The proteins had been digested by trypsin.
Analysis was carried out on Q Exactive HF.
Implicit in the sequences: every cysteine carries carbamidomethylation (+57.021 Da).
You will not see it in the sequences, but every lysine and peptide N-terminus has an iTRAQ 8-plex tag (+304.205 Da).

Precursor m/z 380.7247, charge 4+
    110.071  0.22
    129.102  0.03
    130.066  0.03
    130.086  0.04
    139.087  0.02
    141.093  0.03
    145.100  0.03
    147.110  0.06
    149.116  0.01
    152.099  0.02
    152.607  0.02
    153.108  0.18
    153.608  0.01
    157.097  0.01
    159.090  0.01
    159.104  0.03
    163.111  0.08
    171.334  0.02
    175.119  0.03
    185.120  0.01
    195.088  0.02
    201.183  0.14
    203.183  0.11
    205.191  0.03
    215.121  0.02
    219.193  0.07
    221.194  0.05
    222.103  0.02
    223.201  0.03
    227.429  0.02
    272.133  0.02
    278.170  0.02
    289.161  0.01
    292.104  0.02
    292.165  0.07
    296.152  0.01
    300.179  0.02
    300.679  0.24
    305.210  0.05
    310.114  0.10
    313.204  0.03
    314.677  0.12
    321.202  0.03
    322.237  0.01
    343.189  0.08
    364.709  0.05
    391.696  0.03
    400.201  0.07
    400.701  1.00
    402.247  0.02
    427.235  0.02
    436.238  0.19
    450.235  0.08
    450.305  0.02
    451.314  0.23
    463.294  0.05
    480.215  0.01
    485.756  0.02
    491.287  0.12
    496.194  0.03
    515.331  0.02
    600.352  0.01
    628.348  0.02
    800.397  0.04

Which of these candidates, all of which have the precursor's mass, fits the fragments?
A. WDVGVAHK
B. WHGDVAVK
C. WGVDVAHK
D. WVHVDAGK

Chosen: B (WHGDVAVK).

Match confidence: 99%
Peak identities: b4++ (400.701); y1+ (451.314); immonium H (110.071); b1+ (491.287); b2++ (314.677); int HGD (310.114); b3++ (343.189); b5++ (450.235); tag ion (305.210); a1+ (463.294); b4+ (800.397); b4-H2O++ (391.696); int HG (195.088); b6++ (485.756); b2+ (628.348); immonium W (159.090); a2+ (600.352)